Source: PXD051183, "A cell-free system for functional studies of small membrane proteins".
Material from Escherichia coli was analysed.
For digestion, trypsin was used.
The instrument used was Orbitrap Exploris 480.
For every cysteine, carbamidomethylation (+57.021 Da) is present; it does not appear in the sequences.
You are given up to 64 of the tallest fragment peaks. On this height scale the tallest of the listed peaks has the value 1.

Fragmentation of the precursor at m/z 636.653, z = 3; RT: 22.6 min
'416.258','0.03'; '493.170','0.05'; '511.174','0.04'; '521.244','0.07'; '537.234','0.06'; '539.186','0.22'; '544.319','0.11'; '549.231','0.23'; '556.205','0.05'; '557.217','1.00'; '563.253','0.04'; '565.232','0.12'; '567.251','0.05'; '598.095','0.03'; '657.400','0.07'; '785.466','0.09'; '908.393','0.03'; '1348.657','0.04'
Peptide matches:
1) VQNAM(+15.99)YNASQQLQQIR, 90%
PTMs: oxidation on M5
Calculated monoisotopic mass: 1906.9319 Da
Matched intensity: 14%
Backbone bonds with an ion: 5 of 15
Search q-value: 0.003
Protein: Mechanosensitive channel MscK (mscK, P77338)
Species: Escherichia coli
Order not shown by the fragments: V1-A8, S9-Q10, Q14-R16
Labelled peaks:
544.32  y4
785.47  y6
657.40  y5
416.26  y3
908.39  b8